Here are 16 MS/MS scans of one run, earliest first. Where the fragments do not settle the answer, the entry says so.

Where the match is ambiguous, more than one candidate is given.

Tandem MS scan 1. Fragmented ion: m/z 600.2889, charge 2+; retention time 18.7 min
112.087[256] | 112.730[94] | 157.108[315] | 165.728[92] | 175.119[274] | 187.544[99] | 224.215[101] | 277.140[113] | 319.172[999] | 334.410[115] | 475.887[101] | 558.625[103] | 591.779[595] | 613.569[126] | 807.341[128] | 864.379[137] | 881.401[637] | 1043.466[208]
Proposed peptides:
1) RHVGMNAN(deam)GSR (more likely than not)
Identified fragments:
mz,ion
175.119,y1
319.172,y3
807.341,y8
1043.466,y10
881.401,b8
157.108,y1-H2O
277.140,b2-NH3
864.379,b8-NH3
591.779,prec-NH3^2
112.087,imm R-NH3

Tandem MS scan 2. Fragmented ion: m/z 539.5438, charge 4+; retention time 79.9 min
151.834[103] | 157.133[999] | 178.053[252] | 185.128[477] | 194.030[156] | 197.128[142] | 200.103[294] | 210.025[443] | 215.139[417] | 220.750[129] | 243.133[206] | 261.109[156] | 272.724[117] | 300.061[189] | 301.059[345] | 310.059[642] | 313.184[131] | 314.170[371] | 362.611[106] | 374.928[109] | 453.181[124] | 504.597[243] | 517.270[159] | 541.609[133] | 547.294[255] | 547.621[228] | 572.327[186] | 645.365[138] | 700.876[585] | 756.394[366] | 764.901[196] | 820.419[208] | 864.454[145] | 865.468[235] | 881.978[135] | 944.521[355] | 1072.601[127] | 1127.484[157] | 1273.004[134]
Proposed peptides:
1) ALEIAQQGAEAKGLEKDNLR as its M+1 isotope (almost certain)
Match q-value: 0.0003
Residues whose order the peaks leave open: A1-L2, A5-Q6, G8-E10, G13-E15, D17-R20
Identified fragments:
mz,ion
517.270,y4
645.365,y5
944.521,y8
1072.601,y9
572.327,y10^2
700.876,y13^2
764.901,y14^2
864.454,y16^2
185.128,b2
314.170,b3
756.394,y6-H2O
820.419,y15-NH3^2
157.133,a2
200.103,internal-AQ
215.139,internal-LE-CO
243.133,internal-LE
313.184,internal-IAQ

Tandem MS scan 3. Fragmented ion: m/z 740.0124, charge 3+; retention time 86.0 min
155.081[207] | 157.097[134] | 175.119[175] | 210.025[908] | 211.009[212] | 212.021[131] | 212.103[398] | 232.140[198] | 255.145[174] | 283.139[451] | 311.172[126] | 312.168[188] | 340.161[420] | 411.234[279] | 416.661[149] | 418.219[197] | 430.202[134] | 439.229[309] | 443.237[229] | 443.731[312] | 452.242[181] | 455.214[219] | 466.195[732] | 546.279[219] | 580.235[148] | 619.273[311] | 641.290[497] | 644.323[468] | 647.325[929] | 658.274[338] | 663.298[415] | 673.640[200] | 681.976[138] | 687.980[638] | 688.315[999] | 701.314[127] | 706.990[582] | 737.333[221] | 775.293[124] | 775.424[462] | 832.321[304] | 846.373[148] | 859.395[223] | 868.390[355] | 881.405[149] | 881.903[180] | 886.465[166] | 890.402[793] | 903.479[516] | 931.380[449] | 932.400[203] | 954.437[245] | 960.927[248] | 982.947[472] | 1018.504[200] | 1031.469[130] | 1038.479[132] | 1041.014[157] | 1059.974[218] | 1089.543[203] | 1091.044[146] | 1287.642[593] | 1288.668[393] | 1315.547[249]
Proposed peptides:
1) VGPGGAPIEDPTADQKTQWGR with a calcium ion in place of two protons (+37.947 Da) (unlocalised) (highly likely)
Identified fragments:
mz,ion
175.119,y1
232.140,y2
418.219,y3
546.279,y4
647.325,y5
775.424,y6
903.479,y7
452.242,y7^2
1018.504,y8
1089.543,y9
1287.642,y11
644.323,y11^2
890.402,y15^2
954.437,y17^2
982.947,y18^2
1031.469,y19^2
687.980,y19^3
1059.974,y20^2
706.990,y20^3
157.097,b2
311.172,b4
439.229,b6
931.380,b10
1315.547,b14
443.237,y7-H2O^2
443.731,y7-NH3^2
411.234,a6
155.081,internal-GP
212.103,internal-GPG
283.139,internal-PGGA
688.315,y19^3+i

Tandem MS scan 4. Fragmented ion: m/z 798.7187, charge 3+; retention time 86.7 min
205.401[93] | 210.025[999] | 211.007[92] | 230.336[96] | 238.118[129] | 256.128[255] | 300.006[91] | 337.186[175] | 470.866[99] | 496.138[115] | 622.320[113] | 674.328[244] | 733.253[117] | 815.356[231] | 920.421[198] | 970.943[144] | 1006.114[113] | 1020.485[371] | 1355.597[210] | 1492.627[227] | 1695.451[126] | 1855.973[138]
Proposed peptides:
1) GPTVVTPLHHTN(deam)SSQYPESWR (more likely than not)
2) GPTVVTPLHHTNSSQ(deam)YPESWR (less likely)
Localization is not certain.
Identified fragments, assuming the first:
mz,ion
674.328,y5
1355.597,y11
1492.627,y12
815.356,y13^2
920.421,y15^2
970.943,y16^2
1020.485,y17^2
256.128,b3
238.118,b3-H2O
337.186,b4-H2O

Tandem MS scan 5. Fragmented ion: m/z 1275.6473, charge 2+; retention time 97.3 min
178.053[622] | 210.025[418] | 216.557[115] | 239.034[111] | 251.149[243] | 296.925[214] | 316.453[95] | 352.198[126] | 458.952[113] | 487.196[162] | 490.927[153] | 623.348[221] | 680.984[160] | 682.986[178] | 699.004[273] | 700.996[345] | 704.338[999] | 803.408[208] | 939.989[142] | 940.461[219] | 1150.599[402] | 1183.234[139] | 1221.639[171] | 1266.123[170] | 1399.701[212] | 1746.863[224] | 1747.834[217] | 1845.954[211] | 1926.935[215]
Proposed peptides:
1) LHTSLAYQDEGIAPLHVPTQC(cam)AK as its M+1 isotope (highly likely)
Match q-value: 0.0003
Residues whose order the peaks leave open: L1-H2, S4-A6, Y7-I12, P14-L15, P18-K23
Identified fragments:
mz,ion
704.338,y6
803.408,y7
940.461,y8
1150.599,y10
1221.639,y11
1926.935,y17
251.149,b2
352.198,b3
623.348,b6
1399.701,b13
1746.863,b16
1845.954,b17
1266.123,prec-H2O^2
487.196,internal-PTQC(cam)

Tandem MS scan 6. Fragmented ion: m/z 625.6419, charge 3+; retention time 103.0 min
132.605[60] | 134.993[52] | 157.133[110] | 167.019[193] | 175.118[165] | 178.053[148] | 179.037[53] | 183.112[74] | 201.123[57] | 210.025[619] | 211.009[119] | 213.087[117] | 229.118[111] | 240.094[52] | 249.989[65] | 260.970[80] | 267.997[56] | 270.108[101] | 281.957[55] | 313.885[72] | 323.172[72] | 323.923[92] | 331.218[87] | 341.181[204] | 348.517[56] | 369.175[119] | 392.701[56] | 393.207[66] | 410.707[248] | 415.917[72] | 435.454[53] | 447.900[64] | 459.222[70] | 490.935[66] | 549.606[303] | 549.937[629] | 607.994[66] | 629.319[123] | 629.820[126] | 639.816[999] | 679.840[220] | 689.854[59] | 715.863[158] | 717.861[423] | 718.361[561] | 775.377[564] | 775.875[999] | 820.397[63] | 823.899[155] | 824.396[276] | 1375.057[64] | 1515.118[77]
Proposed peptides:
1) LDPN(deam)GVPFVDMQTERR (more likely than not)
Identified fragments:
mz,ion
175.118,y1
331.218,y2
410.707,y6^2
639.816,y10^2
717.861,y12^2
775.377,y13^2
823.899,y14^2
549.606,y14^3
229.118,b2
201.123,a2
270.108,internal-PN(deam)G
369.175,internal-PN(deam)GV
459.222,internal-PFVD
718.361,y12^2+i
775.875,y13^2+i
824.396,y14^2+i

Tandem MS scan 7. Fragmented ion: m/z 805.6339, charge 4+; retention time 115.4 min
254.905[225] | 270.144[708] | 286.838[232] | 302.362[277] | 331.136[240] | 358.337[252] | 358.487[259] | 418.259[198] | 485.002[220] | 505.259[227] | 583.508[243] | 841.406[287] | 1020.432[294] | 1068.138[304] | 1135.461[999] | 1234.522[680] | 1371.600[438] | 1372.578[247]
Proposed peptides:
1) SSIYC(cam)SDLSKVNNAPVLHVN(deam)GDDVEAC(cam)VR (about even)
Identified fragments:
mz,ion
505.259,y4
1020.432,y9
1135.461,y10
1234.522,y11
1371.600,y12
841.406,y23^3
270.144,b3-H2O

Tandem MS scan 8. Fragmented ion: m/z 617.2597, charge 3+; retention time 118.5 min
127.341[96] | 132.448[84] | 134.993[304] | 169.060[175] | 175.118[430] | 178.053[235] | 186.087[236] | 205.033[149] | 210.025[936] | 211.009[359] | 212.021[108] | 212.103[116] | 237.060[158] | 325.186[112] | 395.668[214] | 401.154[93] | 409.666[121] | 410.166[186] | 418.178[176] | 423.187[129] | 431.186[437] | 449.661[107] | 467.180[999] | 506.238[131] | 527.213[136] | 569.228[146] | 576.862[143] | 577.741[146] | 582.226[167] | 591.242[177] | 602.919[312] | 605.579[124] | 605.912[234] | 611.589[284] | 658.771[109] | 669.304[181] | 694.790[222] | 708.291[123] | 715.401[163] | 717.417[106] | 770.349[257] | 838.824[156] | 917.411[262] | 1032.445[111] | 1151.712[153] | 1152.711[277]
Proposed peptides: unknown

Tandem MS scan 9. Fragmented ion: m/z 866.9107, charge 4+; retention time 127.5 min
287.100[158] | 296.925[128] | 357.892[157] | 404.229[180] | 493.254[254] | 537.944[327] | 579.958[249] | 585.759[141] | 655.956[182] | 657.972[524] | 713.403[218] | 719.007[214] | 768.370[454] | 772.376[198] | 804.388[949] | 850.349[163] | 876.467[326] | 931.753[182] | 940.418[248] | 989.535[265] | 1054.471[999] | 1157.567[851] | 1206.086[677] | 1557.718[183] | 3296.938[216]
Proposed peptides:
1) NAVHAFQN(deam)GNPPEYFDTKEEWLYYKQFK (more likely than not)
2) NAVHAFQNGN(deam)PPEYFDTKEEWLYYKQFK (less likely)
Identified fragments, assuming the first:
mz,ion
713.403,y5
876.467,y6
989.535,y7
1157.567,y17^2
1206.086,y18^2
804.388,y18^3
493.254,b5
768.370,b7
940.418,b9
1054.471,b10
404.229,y3-H2O
287.100,internal-N(deam)GN

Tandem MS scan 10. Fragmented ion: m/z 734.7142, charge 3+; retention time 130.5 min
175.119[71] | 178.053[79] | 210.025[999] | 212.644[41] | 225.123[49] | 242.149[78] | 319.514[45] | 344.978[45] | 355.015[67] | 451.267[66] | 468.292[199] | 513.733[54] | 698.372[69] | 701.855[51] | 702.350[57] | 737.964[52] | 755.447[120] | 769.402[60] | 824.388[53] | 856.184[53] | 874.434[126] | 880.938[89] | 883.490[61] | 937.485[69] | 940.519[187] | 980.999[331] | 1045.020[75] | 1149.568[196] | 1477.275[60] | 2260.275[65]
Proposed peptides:
1) IQSIIAENTVENVALSHWR with a sodium ion in place of a proton (+21.982 Da) (unlocalised) (about even)
Identified fragments:
mz,ion
175.119,y1
698.372,y5
769.402,y6
824.388,y14^2
880.938,y15^2
937.485,y16^2
980.999,y17^2
1045.020,y18^2
242.149,b2
225.123,b2-NH3
874.434,b8-NH3

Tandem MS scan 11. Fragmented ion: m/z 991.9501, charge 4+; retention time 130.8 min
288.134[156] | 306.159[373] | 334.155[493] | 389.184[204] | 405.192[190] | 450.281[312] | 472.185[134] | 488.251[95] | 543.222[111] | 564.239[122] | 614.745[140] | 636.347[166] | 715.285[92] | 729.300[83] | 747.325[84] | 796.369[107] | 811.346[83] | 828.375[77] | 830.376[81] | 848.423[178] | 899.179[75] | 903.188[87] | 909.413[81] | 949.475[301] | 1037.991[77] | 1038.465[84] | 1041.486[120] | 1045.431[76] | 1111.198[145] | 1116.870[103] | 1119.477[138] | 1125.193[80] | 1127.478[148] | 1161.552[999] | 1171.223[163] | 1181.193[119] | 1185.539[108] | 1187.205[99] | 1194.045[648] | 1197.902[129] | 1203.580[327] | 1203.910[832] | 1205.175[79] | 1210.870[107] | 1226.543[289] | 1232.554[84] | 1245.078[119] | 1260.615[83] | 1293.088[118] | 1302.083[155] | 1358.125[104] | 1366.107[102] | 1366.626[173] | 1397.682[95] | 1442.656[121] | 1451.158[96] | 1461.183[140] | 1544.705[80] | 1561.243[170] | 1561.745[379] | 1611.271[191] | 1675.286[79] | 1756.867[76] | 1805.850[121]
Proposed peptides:
1) FWAPNMEWGIENTPSQEQYQEHVPDTPDADFRK as its M+2 isotope (more likely than not)
2) FWAPNMEWGIEN(deam)TPSQEQYQEHVPDTPDADFRK as its M+1 isotope (less likely)
Deamidation and a 13C precursor both add about 1 Da.
Identified fragments, assuming the first:
mz,ion
450.281,y3
636.347,y5
848.423,y7
949.475,y8
1161.552,y10
1260.615,y11
1397.682,y12
909.413,y15^2
1037.991,y17^2
1194.045,y20^2
796.369,y20^3
1366.107,y23^2
1451.158,y25^2
334.155,b2
405.192,b3
747.325,b6
1119.477,b9
1232.554,b10
1185.539,y20-NH3^2
1293.088,y22-NH3^2
1442.656,y25-NH3^2
1045.431,b8-NH3
306.159,a2
472.185,internal-PNME
715.285,internal-PNMEWG

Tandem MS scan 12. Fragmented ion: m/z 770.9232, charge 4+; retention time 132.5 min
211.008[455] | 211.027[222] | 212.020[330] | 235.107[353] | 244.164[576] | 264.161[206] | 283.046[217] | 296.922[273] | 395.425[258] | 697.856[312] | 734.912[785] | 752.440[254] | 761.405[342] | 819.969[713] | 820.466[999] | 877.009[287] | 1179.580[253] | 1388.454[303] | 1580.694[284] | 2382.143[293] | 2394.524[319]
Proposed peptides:
1) YAIYATPEAYALLGLPVVDHGIHKEIPK as its M+2 isotope (about even)
Identified fragments:
mz,ion
244.164,y2
734.912,y13^2
819.969,y15^2
235.107,b2
820.466,y15^2+i

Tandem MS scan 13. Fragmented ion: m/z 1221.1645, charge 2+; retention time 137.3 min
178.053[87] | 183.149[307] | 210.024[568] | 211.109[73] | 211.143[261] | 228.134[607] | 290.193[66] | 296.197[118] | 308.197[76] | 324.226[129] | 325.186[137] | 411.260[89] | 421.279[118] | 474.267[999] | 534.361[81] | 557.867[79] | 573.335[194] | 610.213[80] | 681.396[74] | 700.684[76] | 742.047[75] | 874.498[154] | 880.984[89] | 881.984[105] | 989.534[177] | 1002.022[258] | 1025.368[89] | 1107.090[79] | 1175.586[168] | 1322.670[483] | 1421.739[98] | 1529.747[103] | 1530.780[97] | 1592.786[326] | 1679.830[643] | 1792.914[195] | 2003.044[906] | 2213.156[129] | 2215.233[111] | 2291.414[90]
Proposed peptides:
1) VQPLPLLSGNVFADDTSLVPTTR as its M+1 isotope (almost certain)
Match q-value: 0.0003
Organism: Trypanosoma cruzi
Residues whose order the peaks leave open: V1-Q2, P5-L6, G9-N10, A13-D14, T16-L18, P20-R23
Identified fragments:
mz,ion
474.267,y4
573.335,y5
874.498,y8
989.534,y9
1175.586,y11
1322.670,y12
1421.739,y13
1592.786,y15
1679.830,y16
1792.914,y17
2003.044,y19
1002.022,y19^2
2213.156,y21
1107.090,y21^2
228.134,b2
325.186,b3
211.109,b2-NH3
183.149,internal-PL-CO
211.143,internal-PL
308.197,internal-PLP
324.226,internal-LPL
411.260,internal-PLLS
421.279,internal-PLPL
534.361,internal-PLPLL

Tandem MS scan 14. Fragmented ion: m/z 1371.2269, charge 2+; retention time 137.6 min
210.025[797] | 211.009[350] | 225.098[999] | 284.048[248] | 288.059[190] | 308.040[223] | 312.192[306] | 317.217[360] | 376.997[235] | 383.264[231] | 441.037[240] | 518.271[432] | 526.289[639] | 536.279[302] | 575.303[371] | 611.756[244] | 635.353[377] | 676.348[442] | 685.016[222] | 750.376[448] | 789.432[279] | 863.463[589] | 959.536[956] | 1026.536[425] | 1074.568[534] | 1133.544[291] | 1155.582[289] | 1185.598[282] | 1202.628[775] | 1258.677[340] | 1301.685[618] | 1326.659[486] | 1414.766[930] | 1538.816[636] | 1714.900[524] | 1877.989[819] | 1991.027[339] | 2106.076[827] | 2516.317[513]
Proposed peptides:
1) SHPTLVDIYSNVLVQDGLITEEAVK as its M+1 isotope (almost certain)
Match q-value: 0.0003
Residues whose order the peaks leave open: S1-H2, P3-L5, S10-V12, G17-L18, A23-K25
Identified fragments:
mz,ion
317.217,y3
575.303,y5
676.348,y6
789.432,y7
959.536,y9
1074.568,y10
1202.628,y11
1301.685,y12
1414.766,y13
1714.900,y16
1877.989,y17
2106.076,y19
2516.317,y23
1258.677,y23^2
225.098,b2
536.279,b5
635.353,b6
750.376,b7
863.463,b8
1026.536,b9
1326.659,b12
1538.816,b14
1185.598,y11-NH3
518.271,b5-H2O
312.192,internal-PTL
526.289,internal-PTLVD

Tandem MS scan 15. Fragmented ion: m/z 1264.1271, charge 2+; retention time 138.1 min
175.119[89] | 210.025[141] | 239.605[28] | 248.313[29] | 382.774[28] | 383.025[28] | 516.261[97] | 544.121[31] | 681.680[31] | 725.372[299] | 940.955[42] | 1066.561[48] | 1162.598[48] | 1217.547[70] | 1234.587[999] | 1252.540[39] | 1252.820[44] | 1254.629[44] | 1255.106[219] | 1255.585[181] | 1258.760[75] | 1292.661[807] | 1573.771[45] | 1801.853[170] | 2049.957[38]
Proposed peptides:
1) RVMEGLTGGAFDPELIDFFNAAR as its M+1 isotope (highly likely)
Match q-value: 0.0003
Residues whose order the peaks leave open: R1-E4, G5-D12, P13-E14, I16-D17, F18-A22
Identified fragments:
mz,ion
175.119,y1
725.372,y6
1066.561,y9
1292.661,y11
516.261,b4
1234.587,b12
1573.771,b15
1801.853,b17
1217.547,b12-NH3
1254.629,prec-H2O^2
1255.106,prec-NH3^2

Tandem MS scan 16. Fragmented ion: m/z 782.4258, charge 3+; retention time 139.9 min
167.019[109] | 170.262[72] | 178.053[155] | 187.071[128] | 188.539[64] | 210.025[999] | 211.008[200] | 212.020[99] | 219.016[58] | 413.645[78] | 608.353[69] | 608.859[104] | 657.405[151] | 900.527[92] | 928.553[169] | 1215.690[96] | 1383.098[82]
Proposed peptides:
1) DALNMDLELISSITGLPKGTVR as its M+2 isotope (about even)
Identified fragments:
mz,ion
657.405,y6
928.553,y9
1215.690,y12
608.353,y12^2
187.071,b2
608.859,y12^2+i

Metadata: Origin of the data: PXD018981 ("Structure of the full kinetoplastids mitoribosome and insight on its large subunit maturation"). Species in the dataset: Leishmania tarentolae and Trypanosoma cruzi cruzi. Proteins precipitated in cold ammonium acetate/methanol, digested with trypsin, analysed by nanoLC-MS/MS on a Q Exactive Plus with EASY-nanoLC 1000, label-free. The peptides result from digestion with trypsin.